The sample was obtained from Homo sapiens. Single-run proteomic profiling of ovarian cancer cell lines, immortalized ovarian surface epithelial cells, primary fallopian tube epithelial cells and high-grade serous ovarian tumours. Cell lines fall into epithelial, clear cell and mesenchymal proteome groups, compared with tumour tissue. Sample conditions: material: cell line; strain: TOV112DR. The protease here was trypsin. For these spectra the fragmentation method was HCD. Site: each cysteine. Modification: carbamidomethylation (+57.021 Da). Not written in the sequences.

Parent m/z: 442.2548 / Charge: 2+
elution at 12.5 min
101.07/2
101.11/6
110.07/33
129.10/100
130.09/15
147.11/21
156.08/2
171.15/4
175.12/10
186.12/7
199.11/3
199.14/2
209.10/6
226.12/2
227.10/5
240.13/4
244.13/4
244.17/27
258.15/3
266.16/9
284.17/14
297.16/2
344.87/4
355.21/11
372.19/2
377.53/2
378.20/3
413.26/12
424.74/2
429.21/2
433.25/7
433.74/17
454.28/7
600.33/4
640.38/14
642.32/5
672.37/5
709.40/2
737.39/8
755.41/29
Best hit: KDSVVAHK
Probability: 99%
Elemental formula: C38H66N12O12
Calculated mass: 882.4923 Da
Error: +3.1 ppm
Matched intensity: 78%
Source protein: E3 ubiquitin-protein ligase ZFP91 (ZFP91, Q96JP5)
Position in protein: 442-449
Organism: Homo sapiens
Order taken from the database: S3-V4
Fragment annotation: 147.11 -> y(1) | 284.17 -> y(2) | 355.21 -> y(3) | 454.28 -> y(4) | 640.38 -> y(6) | 755.41 -> y(7) | 378.20 -> y(7)++ | 244.13 -> b(2) | 600.33 -> b(6) | 737.39 -> b(7) | 129.10 -> y(1)-H2O | 130.09 -> y(1)-NH3 | 266.16 -> y(2)-H2O | 226.12 -> b(2)-H2O | 227.10 -> b(2)-NH3 | 101.11 -> a(1) | 709.40 -> a(7) | 433.25 -> prec-H2O++ | 433.74 -> prec-NH3++ | 171.15 -> internal-VV-CO | 199.14 -> internal-VV | 209.10 -> internal-AH | 110.07 -> H immonium